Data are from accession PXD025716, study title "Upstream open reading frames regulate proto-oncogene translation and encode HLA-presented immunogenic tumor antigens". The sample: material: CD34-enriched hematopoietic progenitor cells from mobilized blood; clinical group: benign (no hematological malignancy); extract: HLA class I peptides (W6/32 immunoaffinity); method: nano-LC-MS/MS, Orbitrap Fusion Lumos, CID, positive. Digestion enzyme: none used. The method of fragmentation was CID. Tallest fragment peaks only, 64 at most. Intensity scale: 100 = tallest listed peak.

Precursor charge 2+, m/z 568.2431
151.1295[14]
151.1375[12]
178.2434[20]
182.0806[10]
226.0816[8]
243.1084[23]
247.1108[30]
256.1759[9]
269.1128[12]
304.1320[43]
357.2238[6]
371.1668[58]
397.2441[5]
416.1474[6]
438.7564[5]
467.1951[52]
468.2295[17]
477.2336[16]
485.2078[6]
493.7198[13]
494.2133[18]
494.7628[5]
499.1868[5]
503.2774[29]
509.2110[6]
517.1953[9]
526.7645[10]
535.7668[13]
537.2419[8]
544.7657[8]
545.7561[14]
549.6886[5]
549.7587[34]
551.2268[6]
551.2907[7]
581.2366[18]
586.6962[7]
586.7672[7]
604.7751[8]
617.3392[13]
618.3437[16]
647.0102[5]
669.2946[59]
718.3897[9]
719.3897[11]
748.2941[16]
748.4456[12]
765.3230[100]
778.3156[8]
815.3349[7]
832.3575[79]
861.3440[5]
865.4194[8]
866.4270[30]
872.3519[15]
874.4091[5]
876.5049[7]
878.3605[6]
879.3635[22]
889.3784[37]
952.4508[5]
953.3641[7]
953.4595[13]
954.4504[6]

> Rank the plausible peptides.
NQQPSNYGPM (99%)

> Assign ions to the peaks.
226.08 = b2-NH3; 243.11 = b2; 247.11 = y2; 304.13 = y3; 371.17 = b3; 467.20 = y4; 537.24 = b5-H2O; 581.24 = y5; 669.29 = b6; 748.29 = y7-NH3; 765.32 = y7; 815.33 = b7-NH3; 832.36 = b7; 872.35 = b8-NH3; 889.38 = b8
Apparently also in the isolation window: VRTPYTM(ox)SY [z=2] - 182.08 = y1; 256.18 = b2; 269.11 = y2; 357.22 = b3; 416.15 = y3; 517.20 = y4; 617.34 = b5; 718.39 = b6; 865.42 = b7; 878.36 = y7; 952.45 = b8